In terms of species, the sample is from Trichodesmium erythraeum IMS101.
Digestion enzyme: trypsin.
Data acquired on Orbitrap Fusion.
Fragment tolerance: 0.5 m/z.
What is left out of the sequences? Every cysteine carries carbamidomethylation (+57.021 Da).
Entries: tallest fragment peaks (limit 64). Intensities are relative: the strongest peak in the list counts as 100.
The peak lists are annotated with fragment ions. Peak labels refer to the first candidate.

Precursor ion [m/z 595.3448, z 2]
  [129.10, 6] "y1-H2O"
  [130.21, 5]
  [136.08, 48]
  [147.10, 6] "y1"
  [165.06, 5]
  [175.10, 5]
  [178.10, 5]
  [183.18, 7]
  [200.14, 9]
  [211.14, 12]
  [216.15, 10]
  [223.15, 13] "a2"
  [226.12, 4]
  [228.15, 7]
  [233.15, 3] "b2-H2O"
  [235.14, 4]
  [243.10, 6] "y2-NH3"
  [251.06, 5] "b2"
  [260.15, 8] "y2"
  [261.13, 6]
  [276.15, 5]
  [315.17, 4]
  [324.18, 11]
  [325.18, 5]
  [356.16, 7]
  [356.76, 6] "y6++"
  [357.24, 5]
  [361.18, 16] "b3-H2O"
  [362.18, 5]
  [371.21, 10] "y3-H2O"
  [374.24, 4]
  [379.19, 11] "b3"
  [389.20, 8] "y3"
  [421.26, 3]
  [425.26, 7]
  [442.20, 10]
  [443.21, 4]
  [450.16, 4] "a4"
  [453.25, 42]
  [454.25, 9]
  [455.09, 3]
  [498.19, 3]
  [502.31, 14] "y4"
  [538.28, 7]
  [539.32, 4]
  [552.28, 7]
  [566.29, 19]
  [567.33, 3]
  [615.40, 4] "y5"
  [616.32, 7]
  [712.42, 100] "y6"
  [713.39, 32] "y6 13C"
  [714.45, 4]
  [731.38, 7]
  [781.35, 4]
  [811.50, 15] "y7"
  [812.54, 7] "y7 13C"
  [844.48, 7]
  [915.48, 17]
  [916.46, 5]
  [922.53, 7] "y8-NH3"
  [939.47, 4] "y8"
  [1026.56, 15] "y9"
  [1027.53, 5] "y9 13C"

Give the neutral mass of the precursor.
Subtract 1.00728 from the m/z and multiply the result by 2: 1188.675 Da.

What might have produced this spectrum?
{"YSQVPLLEIK": "99%"}

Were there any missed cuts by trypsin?
No missed cleavages.

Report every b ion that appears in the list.
b2 and b3.

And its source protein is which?
NmrA-like (Tery_3162, Q10ZN4), residues 116 to 125.

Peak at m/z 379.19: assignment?
m/z 379.19: b3, the first 3 residues (YSQ), charge 1+.